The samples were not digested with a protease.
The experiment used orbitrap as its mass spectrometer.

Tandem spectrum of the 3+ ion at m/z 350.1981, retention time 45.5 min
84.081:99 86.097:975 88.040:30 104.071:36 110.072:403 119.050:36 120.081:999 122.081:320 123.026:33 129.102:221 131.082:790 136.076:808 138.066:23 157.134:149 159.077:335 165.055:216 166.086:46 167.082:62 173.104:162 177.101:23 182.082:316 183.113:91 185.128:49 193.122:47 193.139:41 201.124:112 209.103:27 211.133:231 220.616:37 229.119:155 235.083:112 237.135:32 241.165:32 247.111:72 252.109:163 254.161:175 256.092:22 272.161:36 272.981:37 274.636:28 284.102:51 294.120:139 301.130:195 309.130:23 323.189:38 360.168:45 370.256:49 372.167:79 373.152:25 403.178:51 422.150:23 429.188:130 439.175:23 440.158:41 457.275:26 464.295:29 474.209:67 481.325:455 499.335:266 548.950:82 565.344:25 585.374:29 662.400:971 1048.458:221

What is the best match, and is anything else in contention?
SAIDPRVKY
Confidence: very high

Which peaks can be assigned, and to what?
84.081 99 K-NH3 immonium
86.097 975 L/I immonium
88.040 30 D immonium
104.071 36 unknown
110.072 403 unknown
119.050 36 unknown
120.081 999 unknown
122.081 320 unknown
123.026 33 unknown
129.102 221 unknown
131.082 790 a2
136.076 808 Y immonium
138.066 23 unknown
157.134 149 internal AI-CO
159.077 335 b2
165.055 216 unknown
166.086 46 unknown
167.082 62 unknown
173.104 162 unknown
177.101 23 unknown
182.082 316 y1
183.113 91 unknown
185.128 49 internal AI
193.122 47 unknown
193.139 41 unknown
201.124 112 internal ID-CO
209.103 27 unknown
211.133 231 unknown
220.616 37 unknown
229.119 155 internal ID
235.083 112 unknown
237.135 32 unknown
241.165 32 unknown
247.111 72 unknown
252.109 163 unknown
254.161 175 internal PR
256.092 22 unknown
272.161 36 b3
272.981 37 unknown
274.636 28 unknown
284.102 51 unknown
294.120 139 unknown
301.130 195 unknown
309.130 23 unknown
323.189 38 y5-NH3 2+
360.168 45 unknown
370.256 49 unknown
372.167 79 unknown
373.152 25 unknown
403.178 51 unknown
422.150 23 unknown
429.188 130 unknown
439.175 23 unknown
440.158 41 unknown
457.275 26 unknown
464.295 29 unknown
474.209 67 unknown
481.325 455 internal PRVK
499.335 266 unknown
548.950 82 unknown
565.344 25 y4
585.374 29 unknown
662.400 971 y5
1048.458 221 unknown
Likely co-fragmented peptide: YHAGFNHGF [z=3] - y1 166.086, b2 301.130, y3 360.168, b3 372.167, b4 429.188, y4 474.209